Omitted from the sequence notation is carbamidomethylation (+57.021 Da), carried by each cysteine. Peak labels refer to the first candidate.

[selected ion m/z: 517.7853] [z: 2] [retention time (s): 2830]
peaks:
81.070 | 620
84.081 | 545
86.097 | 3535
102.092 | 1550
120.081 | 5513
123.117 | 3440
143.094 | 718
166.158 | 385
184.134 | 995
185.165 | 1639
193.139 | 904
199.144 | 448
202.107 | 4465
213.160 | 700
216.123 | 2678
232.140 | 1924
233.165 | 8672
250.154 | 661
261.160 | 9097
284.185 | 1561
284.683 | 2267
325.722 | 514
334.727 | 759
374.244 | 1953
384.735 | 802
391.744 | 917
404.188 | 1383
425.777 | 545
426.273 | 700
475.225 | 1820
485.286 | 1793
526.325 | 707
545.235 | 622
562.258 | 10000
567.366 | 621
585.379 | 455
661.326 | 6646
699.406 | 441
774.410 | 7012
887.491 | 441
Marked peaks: none made
Best match: unknown
Observed mass: 1033.556 Da

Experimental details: Organism of origin: Mus musculus. Enzyme used for proteolysis: trypsin. Instrument: Q Exactive HF; fragmentation: HCD.